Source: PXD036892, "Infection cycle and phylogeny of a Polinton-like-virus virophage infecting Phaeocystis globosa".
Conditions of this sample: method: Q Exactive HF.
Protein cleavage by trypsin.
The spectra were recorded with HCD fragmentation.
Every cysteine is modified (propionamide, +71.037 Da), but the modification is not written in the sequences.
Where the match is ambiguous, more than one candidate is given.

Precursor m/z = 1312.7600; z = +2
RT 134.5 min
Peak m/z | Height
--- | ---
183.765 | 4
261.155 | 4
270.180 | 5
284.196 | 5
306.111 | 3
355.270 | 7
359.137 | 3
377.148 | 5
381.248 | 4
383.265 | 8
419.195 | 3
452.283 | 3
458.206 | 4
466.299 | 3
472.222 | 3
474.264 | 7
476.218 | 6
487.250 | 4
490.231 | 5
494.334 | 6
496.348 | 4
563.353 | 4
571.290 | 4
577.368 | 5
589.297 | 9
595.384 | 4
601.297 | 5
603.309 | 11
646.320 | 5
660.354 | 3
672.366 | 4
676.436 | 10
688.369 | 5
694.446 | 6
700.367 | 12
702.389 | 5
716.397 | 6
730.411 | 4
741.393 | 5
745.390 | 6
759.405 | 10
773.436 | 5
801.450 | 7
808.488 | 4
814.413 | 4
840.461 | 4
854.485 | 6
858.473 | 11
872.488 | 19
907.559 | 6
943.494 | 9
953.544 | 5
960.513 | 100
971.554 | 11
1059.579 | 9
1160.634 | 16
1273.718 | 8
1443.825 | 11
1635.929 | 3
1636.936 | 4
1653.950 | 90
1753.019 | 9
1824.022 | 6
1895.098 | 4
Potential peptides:
- LLGVLSM(ox)AAVPIGLITVPFIENVNK (0.98)
Modifications: oxidation on M7 | Chemical formula: C122H206N28O33S | Calculated mass: 2623.5023 Da | Precursor error: +1.2 ppm | Intensity explained: 74% | From protein: Cytochrome b6-f complex subunit 4 (petD, G9FI89) | Location: 95-119 | Observed mass: 2623.505 Da | Stretches of unproven order: L1-G3, S6-M7, P11-I12, G13-L14, P18-F19, N22-V23, N24-K25
Fragment assignments:
y2 +NK	261.155
y4 +NV	474.264
y5 +E	603.309
y6 +I	716.397
y8 +PF	960.513
y9 +V	1059.579
y10 +T	1160.634
y11 +I	1273.718
y13 +GL	1443.825
y15 +PI	1653.950
y16 +V	1753.019
y18 +AA	1895.098
b3 +LLG	284.196
b4 +V	383.265
b5 +L	496.348
b7 +SM(ox)	730.411
b8 +A	801.450
b9 +A	872.488
b10 +V	971.554
y8-17	943.494
y15-18	1635.929
y15-17	1636.936
b9-64	808.488
b9-18	854.485
b10-64	907.559
b10-18	953.544
a4	355.270
internal-LGV	270.180
internal-SM(ox)A	306.111
internal-SM(ox)AA	377.148
internal-AVPI	381.248
internal-LSM(ox)A	419.195
internal-PFIE	487.250
internal-PIGLI	494.334
internal-PFIEN	601.297
internal-PFIENV	700.367